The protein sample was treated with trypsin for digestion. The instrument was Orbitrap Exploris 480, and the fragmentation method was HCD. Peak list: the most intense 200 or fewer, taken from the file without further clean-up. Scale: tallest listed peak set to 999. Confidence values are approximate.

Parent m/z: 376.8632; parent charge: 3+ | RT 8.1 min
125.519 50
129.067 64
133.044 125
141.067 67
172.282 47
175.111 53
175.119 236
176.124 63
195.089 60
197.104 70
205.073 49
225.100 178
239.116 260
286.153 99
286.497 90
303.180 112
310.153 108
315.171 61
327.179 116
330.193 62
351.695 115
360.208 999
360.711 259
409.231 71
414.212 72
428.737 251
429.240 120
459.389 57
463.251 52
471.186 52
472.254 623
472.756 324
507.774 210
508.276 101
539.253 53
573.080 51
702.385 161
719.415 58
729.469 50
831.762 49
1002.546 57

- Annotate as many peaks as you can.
  129.067 = internal-GA | 175.119 = y1 | 176.124 = y1 13C | 197.104 = internal-SH-CO | 225.100 = internal-SH | 315.171 = y8³⁺ | 351.695 = y6-NH3²⁺ | 360.208 = y6²⁺ | 360.711 = y6²⁺ 13C | 409.231 = y3 | 428.737 = y7²⁺ | 429.240 = y7²⁺ 13C | 463.251 = y8-H2O²⁺ | 472.254 = y8²⁺ | 472.756 = y8²⁺ 13C | 507.774 = y9²⁺ | 508.276 = y9²⁺ 13C | 702.385 = y6-NH3 | 719.415 = y6

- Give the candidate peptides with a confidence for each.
  GGASHPGRHPR
Probability correct: 99%